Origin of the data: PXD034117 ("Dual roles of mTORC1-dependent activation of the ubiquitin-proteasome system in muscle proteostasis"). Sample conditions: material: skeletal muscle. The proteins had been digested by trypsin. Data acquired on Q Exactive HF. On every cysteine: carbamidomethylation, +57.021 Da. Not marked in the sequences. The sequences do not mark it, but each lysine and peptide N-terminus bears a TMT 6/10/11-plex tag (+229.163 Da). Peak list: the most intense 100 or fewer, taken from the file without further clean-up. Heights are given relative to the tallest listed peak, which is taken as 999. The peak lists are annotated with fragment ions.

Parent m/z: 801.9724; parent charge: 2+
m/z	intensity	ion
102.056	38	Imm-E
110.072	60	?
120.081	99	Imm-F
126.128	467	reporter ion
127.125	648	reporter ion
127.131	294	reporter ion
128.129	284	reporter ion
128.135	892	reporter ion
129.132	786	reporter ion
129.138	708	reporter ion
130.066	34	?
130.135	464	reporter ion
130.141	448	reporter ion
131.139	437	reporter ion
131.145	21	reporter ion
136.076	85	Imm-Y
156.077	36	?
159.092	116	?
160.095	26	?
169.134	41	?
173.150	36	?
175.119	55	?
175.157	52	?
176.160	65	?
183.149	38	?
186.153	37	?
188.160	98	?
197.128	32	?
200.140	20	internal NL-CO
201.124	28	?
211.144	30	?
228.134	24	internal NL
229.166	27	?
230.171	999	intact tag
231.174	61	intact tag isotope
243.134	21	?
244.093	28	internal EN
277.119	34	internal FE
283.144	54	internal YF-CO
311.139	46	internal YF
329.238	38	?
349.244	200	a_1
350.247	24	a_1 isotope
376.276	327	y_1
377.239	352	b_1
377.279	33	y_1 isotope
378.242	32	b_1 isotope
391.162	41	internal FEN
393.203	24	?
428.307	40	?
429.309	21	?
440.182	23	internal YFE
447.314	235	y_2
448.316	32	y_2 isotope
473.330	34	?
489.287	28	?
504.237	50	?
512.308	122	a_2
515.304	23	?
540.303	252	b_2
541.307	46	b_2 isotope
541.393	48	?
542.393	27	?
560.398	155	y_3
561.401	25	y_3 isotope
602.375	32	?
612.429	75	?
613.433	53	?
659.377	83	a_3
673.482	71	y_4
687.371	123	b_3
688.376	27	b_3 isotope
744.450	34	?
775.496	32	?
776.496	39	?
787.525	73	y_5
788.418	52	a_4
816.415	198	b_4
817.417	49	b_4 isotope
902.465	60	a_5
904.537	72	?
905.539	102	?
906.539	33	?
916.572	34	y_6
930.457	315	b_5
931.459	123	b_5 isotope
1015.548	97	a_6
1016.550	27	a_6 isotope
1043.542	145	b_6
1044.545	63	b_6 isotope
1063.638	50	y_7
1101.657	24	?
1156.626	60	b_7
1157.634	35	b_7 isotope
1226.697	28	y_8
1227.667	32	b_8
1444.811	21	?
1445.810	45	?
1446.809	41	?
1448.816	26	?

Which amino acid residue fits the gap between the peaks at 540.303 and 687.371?
The separation is 147.068, consistent with phenylalanine (F) at residue mass 147.068.

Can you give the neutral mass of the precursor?
The m/z less the proton mass (1.00728), all multiplied by 2, is 1601.930 Da.

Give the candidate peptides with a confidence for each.
FYFENLLAK
Posterior probability: 99%
Next best: none in contention

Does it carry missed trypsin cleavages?
None were missed.

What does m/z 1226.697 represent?
At m/z 1226.697: y_8, corresponding to the last 8 residues (YFENLLAK), charge 1+.

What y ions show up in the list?
y1, y2, y3, y4, y5, y6, y7 and y8.

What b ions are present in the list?
b1, b2, b3, b4, b5, b6, b7 and b8.